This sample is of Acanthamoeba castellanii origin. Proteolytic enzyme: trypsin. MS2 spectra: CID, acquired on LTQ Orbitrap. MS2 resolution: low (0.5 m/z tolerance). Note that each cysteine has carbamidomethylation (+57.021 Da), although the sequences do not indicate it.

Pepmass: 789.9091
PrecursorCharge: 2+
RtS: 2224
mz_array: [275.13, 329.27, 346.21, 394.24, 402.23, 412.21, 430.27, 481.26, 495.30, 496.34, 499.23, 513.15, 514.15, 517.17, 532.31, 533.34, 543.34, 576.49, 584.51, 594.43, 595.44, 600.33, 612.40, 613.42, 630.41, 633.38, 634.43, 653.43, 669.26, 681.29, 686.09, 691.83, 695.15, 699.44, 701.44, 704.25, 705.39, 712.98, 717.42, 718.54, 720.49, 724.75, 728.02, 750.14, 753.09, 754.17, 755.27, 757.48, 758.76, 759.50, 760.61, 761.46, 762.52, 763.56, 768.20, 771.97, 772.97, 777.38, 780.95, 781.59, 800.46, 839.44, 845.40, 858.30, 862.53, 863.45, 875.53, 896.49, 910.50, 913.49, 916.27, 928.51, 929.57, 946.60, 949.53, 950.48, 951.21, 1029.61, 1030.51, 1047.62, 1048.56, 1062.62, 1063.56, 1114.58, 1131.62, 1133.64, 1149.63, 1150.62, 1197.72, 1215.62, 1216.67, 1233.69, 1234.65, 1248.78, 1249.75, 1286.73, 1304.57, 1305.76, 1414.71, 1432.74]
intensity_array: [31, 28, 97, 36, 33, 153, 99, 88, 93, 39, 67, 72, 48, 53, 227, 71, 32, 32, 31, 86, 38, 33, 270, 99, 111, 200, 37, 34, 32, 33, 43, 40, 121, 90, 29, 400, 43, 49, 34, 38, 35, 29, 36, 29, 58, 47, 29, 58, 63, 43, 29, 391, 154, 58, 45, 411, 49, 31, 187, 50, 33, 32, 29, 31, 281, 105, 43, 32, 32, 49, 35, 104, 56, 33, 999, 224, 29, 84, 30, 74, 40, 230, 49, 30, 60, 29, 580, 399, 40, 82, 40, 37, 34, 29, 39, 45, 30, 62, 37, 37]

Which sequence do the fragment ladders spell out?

The precursor at m/z 789.9091 with charge 2+ has a neutral mass of 1577.804 Da.

y-ion ladder, read starting at the C-terminus, from H2O plus a proton (19.018):
y2 275.13: +256.11 = possibly K/Q + K/Q
y3 346.21: +71.08 = A
y4 532.31: +186.10 = W
y5 633.38: +101.07 = T
y? 761.46: +128.08 = a gap, perhaps K/Q, or A + G
y? 862.53: +101.07 = T
y? 949.53: +87.00 = S
y? 1062.62: +113.09 = L/I
y? 1149.63: +87.01 = S
y? 1248.78: +99.15 = V
y? 1305.76: +56.98 = G
Taking the last y ion from MH+ leaves 273.05 = a gap, perhaps C(+57.02) + L/I, or S + W

The b series goes from the N-terminus, and its starting value is a proton (1.007):
b? 430.27: +429.26 = an unassigned stretch
b? 630.41: +200.14 = a gap, perhaps A + E, or L/I + S, or T + V
b? 717.42: +87.01 = S
b? 875.53: +158.11 = a gap, perhaps A + S, or G + T
b? 946.60: +71.07 = A
b? 1047.62: +101.02 = T
b? 1233.69: +186.07 = W
b? 1432.74: +199.05 = a gap, perhaps A + K/Q
From: last b ion; to: whole peptide (MH+ - H2O); difference: 128.06 = K/Q

Given the precursor mass, the b ion at 875.53 and the y ion at 761.46 break bonds that are 57.17 apart: G
Given the precursor mass, the b ion at 1432.74 and the y ion at 275.13 break bonds that are 128.05 apart: K/Q

Result: <gap 273.05>GVSLSTGATWA(K/Q)(K/Q), incomplete where a mass is shown. Leu and Ile weigh the same, so both are written L.

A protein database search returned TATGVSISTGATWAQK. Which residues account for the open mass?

273.05 Da is TAT, whose residues add up to 273.132.
Its calculated mass is 1577.805 Da, and the precursor gives 1577.804.

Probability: 0.99
Peak assignments:
- 275.13: y2
- 329.27: y3-17
- 346.21: y3
- 402.23: a5
- 412.21: b5-18
- 430.27: b5
- 499.23: b6-18
- 532.31: y4
- 533.34: y4 13C
- 612.40: b7-18
- 613.42: b7-18 13C
- 630.41: b7
- 633.38: y5
- 634.43: y5 13C
- 699.44: b8-18
- 704.25: y14^2 or y6
- 717.42: b8
- 761.46: y7
- 762.52: y7 13C
- 780.95: p-18^2
- 800.46: b9-18
- 862.53: y8
- 863.45: y8 13C
- 875.53: b10
- 928.51: b11-18
- 929.57: b11-18 13C
- 946.60: b11
- 949.53: y9
- 950.48: y9 13C
- 1029.61: b12-18
- 1030.51: b12-18 13C
- 1047.62: b12
- 1048.56: b12 13C
- 1062.62: y10
- 1063.56: y10 13C
- 1131.62: y11-18
- 1149.63: y11
- 1150.62: y11 13C
- 1215.62: b13-18
- 1216.67: b13-18 13C
- 1233.69: b13
- 1234.65: b13 13C
- 1248.78: y12
- 1286.73: b14-18
- 1305.76: y13
- 1414.71: b15-18
- 1432.74: b15